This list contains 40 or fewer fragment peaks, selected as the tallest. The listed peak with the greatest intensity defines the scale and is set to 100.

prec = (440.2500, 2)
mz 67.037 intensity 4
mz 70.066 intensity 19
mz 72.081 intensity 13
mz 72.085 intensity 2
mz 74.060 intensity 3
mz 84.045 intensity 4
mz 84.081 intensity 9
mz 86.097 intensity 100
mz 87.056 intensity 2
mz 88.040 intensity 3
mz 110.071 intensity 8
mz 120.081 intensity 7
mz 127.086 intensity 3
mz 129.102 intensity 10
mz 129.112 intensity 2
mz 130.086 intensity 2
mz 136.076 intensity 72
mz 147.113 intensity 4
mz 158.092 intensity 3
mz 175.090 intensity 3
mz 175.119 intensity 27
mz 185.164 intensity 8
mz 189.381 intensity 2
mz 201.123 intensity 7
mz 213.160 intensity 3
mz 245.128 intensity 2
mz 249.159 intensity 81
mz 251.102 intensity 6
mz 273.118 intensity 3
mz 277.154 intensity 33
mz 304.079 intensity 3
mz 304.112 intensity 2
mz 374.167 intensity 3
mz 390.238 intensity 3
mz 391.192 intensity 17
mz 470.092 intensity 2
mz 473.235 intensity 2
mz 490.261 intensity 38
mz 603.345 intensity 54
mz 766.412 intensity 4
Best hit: LYIVTDR (very strong)
PTMs: none
Calculated monoisotopic mass: 878.4862 Da
Intensity explained: 84%
Measured neutral mass: 878.485 Da
Stretches of unproven order: T5-D6
Fragment ions:
mz 67.037 intensity 4 label unknown
mz 70.066 intensity 19 label unknown
mz 72.081 intensity 13 label Imm-V
mz 72.085 intensity 2 label unknown
mz 74.060 intensity 3 label Imm-T
mz 84.045 intensity 4 label unknown
mz 84.081 intensity 9 label unknown
mz 86.097 intensity 100 label Imm-L/I
mz 87.056 intensity 2 label unknown
mz 88.040 intensity 3 label Imm-D
mz 110.071 intensity 8 label unknown
mz 120.081 intensity 7 label unknown
mz 127.086 intensity 3 label unknown
mz 129.102 intensity 10 label unknown
mz 129.112 intensity 2 label Imm-R
mz 130.086 intensity 2 label unknown
mz 136.076 intensity 72 label Imm-Y
mz 147.113 intensity 4 label unknown
mz 158.092 intensity 3 label y(1)-NH3
mz 175.090 intensity 3 label unknown
mz 175.119 intensity 27 label y(1)
mz 185.164 intensity 8 label int. IV-CO
mz 189.381 intensity 2 label unknown
mz 201.123 intensity 7 label int. VT
mz 213.160 intensity 3 label int. IV
mz 245.128 intensity 2 label unknown
mz 249.159 intensity 81 label a(2)
mz 251.102 intensity 6 label unknown
mz 273.118 intensity 3 label y(2)-NH3
mz 277.154 intensity 33 label b(2)
mz 304.079 intensity 3 label unknown
mz 304.112 intensity 2 label unknown
mz 374.167 intensity 3 label y(3)-NH3
mz 390.238 intensity 3 label b(3)
mz 391.192 intensity 17 label y(3)
mz 470.092 intensity 2 label unknown
mz 473.235 intensity 2 label y(4)-NH3
mz 490.261 intensity 38 label y(4)
mz 603.345 intensity 54 label y(5)
mz 766.412 intensity 4 label y(6)

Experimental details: In terms of species, the sample is from Maribacter sp. MAR_2009_72. Sample details: strain: MAR_2009_72 (DSM 29384); material: cells; medium: HaHa_100V with 0.3 g/L casamino acids; treatment: galactose; dose: 2 g/L; time: harvest at OD600 0.25. Proteins were subjected to digestion with trypsin. Fragmentation: HCD; instrument: Q Exactive HF.